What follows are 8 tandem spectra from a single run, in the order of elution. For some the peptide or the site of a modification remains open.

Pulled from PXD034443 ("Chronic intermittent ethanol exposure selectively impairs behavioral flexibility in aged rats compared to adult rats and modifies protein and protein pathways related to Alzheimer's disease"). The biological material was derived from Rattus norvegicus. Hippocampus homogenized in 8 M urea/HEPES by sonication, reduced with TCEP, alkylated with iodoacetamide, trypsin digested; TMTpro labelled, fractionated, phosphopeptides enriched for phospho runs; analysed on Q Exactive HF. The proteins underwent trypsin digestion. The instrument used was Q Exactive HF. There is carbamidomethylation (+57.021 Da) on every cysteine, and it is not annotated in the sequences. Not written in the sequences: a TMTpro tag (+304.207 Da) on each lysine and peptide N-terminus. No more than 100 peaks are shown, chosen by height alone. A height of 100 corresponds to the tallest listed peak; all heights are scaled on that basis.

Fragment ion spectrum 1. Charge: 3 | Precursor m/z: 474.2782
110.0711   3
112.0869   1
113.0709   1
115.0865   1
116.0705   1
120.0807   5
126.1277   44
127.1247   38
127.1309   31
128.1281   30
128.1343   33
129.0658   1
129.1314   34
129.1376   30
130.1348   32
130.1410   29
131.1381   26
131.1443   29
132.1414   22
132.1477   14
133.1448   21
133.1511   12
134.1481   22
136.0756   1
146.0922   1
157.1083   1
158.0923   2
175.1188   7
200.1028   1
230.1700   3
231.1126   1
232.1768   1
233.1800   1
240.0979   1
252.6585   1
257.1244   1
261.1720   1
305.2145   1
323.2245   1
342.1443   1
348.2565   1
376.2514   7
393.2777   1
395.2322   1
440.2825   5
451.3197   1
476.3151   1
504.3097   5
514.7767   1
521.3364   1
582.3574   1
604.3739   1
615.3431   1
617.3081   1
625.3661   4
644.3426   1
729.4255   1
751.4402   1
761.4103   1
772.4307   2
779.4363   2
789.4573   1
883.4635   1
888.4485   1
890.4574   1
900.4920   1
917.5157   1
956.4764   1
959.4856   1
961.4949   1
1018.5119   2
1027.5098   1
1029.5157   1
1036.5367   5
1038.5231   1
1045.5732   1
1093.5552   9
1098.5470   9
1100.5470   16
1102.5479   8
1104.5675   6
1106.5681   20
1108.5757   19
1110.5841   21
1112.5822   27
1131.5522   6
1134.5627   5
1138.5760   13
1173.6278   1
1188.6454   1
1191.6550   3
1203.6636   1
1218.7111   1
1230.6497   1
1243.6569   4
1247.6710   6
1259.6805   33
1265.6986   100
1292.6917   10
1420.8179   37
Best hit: AQDLLRTGSR
Certainty: 50%
Alternatives: other (confidence 50%)
Fragment annotation: y(1) at 175.1188, y(8) at 917.5157, y(9) at 1045.5732, b(1) at 376.2514, b(2) at 504.3097, y(1)-H2O at 157.1083, y(1)-NH3 at 158.0923, y(8)-NH3 at 900.4920, y(9)-NH3++ at 514.7767, b(9)-NH3++ at 615.3431, a(1) at 348.2565, a(2) at 476.3151, prec at 1420.8179, immonium R-NH3 at 112.0869, tag ion at 305.2145, tag reporter at 126.1277, tag reporter at 127.1247, tag reporter at 127.1309, tag reporter at 128.1281, tag reporter at 128.1343, tag reporter at 129.1314, tag reporter at 129.1376, tag reporter at 130.1348, tag reporter at 130.1410, tag reporter at 131.1381, tag reporter at 131.1443, tag reporter at 132.1414, tag reporter at 132.1477, tag reporter at 133.1448, tag reporter at 133.1511, tag reporter at 134.1481

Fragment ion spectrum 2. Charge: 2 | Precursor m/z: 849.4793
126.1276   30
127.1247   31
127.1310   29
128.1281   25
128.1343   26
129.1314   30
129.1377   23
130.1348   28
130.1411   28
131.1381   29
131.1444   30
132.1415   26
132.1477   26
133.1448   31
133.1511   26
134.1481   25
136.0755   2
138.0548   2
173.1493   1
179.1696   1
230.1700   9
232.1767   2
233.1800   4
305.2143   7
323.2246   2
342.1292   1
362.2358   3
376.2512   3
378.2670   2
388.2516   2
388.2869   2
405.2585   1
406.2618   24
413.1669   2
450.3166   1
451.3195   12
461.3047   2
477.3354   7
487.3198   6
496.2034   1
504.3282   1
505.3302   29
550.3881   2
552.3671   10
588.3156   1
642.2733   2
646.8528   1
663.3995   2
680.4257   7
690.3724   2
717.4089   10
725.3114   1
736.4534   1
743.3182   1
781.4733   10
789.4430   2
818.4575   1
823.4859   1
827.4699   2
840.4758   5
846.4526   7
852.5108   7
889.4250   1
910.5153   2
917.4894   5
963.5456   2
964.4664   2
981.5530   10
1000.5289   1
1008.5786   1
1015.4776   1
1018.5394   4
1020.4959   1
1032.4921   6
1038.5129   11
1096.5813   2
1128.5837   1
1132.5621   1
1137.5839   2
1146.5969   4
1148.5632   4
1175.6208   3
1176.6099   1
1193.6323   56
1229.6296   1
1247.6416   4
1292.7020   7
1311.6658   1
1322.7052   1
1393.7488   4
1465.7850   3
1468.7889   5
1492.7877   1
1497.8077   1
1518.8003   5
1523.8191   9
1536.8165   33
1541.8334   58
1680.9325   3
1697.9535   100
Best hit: none found

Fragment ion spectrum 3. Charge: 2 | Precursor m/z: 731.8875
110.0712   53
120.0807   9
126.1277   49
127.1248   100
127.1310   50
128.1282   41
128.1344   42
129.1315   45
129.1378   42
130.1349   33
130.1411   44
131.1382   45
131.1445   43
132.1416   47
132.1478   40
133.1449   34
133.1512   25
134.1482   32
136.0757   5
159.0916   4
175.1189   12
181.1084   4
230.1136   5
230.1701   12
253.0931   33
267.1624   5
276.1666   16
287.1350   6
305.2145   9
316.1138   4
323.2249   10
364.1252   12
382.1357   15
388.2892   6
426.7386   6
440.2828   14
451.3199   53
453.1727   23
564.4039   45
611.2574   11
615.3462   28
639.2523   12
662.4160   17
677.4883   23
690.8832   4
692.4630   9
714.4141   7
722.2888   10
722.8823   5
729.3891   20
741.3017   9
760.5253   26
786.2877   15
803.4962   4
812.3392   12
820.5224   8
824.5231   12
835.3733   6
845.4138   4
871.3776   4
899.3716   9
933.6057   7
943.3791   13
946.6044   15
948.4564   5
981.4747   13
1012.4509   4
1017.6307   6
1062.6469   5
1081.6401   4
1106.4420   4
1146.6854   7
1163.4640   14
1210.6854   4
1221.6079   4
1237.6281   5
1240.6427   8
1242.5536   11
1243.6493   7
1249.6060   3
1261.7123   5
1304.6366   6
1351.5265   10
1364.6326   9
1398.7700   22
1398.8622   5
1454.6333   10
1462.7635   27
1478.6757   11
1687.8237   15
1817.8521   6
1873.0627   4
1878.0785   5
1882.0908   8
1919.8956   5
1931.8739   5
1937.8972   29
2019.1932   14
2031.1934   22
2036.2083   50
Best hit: no peptide assigned
Several fragments fit a peptide of similar m/z: YFVQGMGYMASSCMTR [z=3] - y(1) at 175.1189, y(2) at 276.1666, b(2) at 615.3462, b(3) at 714.4141, y(6) at 741.3017, y(7) at 812.3392, y(8) at 943.3791, y(9) at 1106.4420, y(10) at 1163.4640, y(12) at 1351.5265

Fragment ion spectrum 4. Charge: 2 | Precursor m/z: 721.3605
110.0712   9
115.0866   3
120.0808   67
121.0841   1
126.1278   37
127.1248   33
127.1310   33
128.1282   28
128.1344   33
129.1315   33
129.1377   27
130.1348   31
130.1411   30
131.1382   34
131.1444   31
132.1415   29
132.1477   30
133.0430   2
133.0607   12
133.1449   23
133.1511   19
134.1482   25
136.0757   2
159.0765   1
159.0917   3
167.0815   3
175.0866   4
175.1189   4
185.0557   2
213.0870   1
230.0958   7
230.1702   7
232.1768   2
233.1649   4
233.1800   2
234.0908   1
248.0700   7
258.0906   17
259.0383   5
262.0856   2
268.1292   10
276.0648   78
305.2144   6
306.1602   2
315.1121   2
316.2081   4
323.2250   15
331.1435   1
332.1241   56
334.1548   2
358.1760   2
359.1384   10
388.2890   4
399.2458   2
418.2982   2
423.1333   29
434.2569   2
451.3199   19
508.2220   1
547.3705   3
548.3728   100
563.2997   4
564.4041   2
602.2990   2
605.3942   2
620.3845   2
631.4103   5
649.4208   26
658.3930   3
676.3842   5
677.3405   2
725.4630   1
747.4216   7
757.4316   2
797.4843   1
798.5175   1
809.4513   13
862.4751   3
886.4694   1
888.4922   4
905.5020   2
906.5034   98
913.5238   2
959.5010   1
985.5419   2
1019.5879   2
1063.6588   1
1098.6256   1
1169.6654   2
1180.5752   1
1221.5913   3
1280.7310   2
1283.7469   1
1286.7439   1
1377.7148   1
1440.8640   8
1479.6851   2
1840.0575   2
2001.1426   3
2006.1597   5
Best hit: not identified

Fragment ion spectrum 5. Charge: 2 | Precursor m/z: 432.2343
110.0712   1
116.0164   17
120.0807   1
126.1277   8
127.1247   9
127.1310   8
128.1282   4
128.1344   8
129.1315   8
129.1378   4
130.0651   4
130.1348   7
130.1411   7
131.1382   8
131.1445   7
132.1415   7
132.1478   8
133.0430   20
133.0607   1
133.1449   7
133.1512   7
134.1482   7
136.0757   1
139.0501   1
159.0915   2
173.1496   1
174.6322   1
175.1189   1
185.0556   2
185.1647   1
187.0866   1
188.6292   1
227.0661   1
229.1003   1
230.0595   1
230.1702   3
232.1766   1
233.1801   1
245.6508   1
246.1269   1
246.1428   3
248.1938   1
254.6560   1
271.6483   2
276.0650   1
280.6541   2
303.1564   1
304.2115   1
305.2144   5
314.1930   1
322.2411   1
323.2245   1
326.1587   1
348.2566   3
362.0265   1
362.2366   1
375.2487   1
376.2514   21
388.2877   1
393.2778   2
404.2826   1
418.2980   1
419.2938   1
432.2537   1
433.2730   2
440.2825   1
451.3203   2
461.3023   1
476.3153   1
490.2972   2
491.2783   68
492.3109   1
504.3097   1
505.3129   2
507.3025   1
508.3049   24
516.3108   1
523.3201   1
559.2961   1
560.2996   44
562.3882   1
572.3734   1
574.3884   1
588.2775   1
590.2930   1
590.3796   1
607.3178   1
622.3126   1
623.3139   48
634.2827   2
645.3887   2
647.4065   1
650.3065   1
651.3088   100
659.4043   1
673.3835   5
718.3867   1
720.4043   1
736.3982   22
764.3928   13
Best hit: none found

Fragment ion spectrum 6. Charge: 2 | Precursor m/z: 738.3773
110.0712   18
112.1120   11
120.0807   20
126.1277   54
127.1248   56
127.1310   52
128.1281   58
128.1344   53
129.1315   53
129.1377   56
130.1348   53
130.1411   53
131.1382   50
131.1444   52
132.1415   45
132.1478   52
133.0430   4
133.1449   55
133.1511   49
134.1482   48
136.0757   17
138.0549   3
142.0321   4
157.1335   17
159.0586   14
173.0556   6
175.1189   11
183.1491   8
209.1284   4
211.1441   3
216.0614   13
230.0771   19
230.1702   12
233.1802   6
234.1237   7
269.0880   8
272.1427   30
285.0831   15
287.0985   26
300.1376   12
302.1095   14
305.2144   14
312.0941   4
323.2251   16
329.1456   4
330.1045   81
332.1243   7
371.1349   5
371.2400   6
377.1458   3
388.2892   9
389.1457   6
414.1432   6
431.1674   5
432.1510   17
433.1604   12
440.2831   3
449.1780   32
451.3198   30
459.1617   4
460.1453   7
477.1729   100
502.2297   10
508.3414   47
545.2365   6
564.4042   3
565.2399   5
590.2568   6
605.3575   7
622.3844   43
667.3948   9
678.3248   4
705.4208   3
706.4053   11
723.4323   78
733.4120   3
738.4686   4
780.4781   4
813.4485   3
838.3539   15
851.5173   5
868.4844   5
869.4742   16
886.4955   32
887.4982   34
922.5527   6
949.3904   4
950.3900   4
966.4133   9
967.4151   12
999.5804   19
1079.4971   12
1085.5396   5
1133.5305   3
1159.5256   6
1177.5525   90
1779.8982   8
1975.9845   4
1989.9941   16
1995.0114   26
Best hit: not identified

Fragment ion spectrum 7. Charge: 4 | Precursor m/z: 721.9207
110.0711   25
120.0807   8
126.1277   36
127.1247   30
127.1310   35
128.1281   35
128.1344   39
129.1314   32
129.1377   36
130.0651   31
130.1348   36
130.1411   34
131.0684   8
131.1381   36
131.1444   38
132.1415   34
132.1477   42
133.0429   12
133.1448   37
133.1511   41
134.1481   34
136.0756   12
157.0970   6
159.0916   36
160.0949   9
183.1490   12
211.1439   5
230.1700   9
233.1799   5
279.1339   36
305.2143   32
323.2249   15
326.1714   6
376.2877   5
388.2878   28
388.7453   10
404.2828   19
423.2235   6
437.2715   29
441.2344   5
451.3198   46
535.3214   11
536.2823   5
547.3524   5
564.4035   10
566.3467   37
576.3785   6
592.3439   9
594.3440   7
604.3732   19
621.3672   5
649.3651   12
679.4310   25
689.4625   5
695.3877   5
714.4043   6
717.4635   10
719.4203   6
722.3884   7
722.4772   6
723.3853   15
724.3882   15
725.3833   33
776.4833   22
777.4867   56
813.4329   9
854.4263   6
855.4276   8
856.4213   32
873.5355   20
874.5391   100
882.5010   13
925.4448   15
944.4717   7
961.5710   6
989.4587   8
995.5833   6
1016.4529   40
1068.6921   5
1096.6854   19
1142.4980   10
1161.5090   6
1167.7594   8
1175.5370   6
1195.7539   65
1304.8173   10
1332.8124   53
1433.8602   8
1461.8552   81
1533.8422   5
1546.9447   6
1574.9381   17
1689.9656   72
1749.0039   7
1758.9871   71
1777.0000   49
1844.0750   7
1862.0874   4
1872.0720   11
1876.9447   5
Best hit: unknown

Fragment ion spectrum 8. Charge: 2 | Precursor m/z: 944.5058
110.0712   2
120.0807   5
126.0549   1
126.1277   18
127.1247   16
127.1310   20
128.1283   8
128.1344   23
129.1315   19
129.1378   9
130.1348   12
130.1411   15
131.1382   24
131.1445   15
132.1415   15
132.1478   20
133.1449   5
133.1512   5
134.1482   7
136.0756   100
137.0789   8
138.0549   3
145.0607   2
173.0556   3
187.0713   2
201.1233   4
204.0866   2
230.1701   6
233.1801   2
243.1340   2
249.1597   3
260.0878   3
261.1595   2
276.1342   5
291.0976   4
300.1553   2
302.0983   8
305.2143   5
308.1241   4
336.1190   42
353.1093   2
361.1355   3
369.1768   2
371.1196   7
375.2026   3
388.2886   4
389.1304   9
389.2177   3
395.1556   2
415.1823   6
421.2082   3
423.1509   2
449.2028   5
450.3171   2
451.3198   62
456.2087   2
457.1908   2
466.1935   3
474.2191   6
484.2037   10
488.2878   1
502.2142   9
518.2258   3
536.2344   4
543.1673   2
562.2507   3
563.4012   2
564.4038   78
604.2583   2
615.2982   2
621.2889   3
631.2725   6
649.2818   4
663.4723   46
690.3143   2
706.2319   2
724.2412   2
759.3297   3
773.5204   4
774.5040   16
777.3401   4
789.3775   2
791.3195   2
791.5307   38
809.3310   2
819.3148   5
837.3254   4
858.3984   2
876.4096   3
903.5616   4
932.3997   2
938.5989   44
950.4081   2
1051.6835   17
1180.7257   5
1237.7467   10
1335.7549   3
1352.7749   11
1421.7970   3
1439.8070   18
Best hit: unidentified